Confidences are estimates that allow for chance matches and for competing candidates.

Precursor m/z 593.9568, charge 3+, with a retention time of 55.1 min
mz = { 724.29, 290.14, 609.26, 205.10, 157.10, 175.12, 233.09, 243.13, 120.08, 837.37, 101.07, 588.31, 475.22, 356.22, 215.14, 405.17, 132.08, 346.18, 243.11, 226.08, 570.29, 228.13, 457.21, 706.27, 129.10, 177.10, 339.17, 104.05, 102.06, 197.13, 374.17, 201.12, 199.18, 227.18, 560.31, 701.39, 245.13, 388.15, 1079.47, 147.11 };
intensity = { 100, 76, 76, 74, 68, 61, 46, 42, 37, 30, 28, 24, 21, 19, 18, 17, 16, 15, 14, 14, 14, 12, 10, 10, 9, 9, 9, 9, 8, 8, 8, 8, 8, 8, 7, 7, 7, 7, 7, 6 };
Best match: TMLELLNQLDGFDDR
Match confidence: 99%
Modified residues: none | Molecular formula: C76H122N20O27S | Intensity explained: 83% | Bonds covered: 11 of 14 | Source protein: 26S protease regulatory subunit 4 (PCOR1329_LOCUS16153, A0ABN9R087) | Protein positions: 33-47 | Observed mass: 1778.849 Da | Order not shown by the fragments: T1-M2, N7-Q8, G11-F12
Matched peaks:
imm. Q 101.07
imm. E 102.06
imm. M 104.05
imm. F 120.08
y1 175.12
internal LL-28 199.18
a2 205.10
internal LE-28 215.14
internal LL 227.18
internal LN 228.13
b2 233.09
internal NQ 243.11
internal LE 243.13
internal ML 245.13
y2 290.14
b3 346.18
internal MLE 374.17
y3-17 388.15
y3 405.17
b4-18 457.21
b4 475.22
a5 560.31
b5-18 570.29
b5 588.31
y5 609.26
b6 701.39
y6-18 706.27
y6 724.29
y7 837.37
y9 1079.47

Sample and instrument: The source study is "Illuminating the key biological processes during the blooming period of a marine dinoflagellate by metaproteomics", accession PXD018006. This one is from Prorocentrum donghaiense. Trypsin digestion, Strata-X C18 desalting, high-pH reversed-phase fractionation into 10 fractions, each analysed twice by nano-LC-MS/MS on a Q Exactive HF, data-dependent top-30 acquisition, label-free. The sample: material: cells (field phytoplankton); setting: coastal sea, dinoflagellate bloom area; extract: tryptic peptides, high-pH reversed-phase fraction. Enzyme used for proteolysis: trypsin. The mass spectrometer used was Q Exactive HF, with HCD as the fragmentation method.